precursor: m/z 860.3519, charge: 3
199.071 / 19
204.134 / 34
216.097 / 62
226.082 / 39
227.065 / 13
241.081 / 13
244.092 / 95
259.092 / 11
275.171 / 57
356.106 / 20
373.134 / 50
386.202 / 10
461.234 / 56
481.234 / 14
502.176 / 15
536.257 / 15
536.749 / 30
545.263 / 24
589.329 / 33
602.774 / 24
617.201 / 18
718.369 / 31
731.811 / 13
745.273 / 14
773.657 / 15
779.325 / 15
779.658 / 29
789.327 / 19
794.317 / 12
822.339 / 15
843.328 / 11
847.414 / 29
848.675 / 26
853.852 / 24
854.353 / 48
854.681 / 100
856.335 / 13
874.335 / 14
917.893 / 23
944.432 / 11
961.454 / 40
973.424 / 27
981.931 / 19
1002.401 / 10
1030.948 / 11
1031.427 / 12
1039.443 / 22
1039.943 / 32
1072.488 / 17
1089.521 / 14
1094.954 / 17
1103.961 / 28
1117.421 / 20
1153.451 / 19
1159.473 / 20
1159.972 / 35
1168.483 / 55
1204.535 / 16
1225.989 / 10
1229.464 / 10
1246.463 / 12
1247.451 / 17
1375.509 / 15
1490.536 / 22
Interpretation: NEEEDQKEDEEDQNEEKGEAGK
Posterior probability: 0.99
Mods: none; Chemical formula: C100H155N29O51; Precursor mass error: -3.4 ppm; From protein: High mobility group nucleosome-binding domain-containing protein 5 (HMGN5, P82970); Organism: Homo sapiens
Fragment matches:
199.071 / 19 [?]
204.134 / 34 [y2]
216.097 / 62 [a2]
226.082 / 39 [b2-H2O]
227.065 / 13 [b2-NH3]
241.081 / 13 [internal EE-H2O]
244.092 / 95 [b2]
259.092 / 11 [internal EE]
275.171 / 57 [y3]
356.106 / 20 [b3-NH3]
373.134 / 50 [b3]
386.202 / 10 [y4-H2O]
461.234 / 56 [y5]
481.234 / 14 [y9++]
502.176 / 15 [b4]
536.257 / 15 [y10-H2O++]
536.749 / 30 [y10-NH3++]
545.263 / 24 [y10++]
589.329 / 33 [y6]
602.774 / 24 [y11++]
617.201 / 18 [b5]
718.369 / 31 [y7]
731.811 / 13 [y13++]
745.273 / 14 [b6]
773.657 / 15 [?]
779.325 / 15 [y20+++]
779.658 / 29 [y20+++ isotope]
789.327 / 19 [y14++]
794.317 / 12 [?]
822.339 / 15 [y21+++]
843.328 / 11 [?]
847.414 / 29 [y8]
848.675 / 26 [?]
853.852 / 24 [y15++]
854.353 / 48 [precursor-H2O+++]
854.681 / 100 [precursor-NH3+++]
856.335 / 13 [b7-NH3]
874.335 / 14 [?]
917.893 / 23 [y16++]
944.432 / 11 [y9-NH3]
961.454 / 40 [y9]
973.424 / 27 [y17-NH3++]
981.931 / 19 [y17++]
1002.401 / 10 [b8]
1030.948 / 11 [?]
1031.427 / 12 [?]
1039.443 / 22 [y18++]
1039.943 / 32 [y18++ isotope]
1072.488 / 17 [y10-NH3]
1089.521 / 14 [y10]
1094.954 / 17 [y19-H2O++]
1103.961 / 28 [y19++]
1117.421 / 20 [b9]
1153.451 / 19 [?]
1159.473 / 20 [y20-H2O++]
1159.972 / 35 [y20-NH3++]
1168.483 / 55 [y20++]
1204.535 / 16 [y11]
1225.989 / 10 [?]
1229.464 / 10 [?]
1246.463 / 12 [b10]
1247.451 / 17 [?]
1375.509 / 15 [b11]
1490.536 / 22 [b12]

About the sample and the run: Taxon: Homo sapiens. The sample: strain: K562; treatment: none (nuclear proteome); extract: nuclear extract, FASP digest; method: label-free, SAX fractionation; fraction: SAX pH 3. The digest was prepared with trypsin. The experiment used HCD for fragmentation.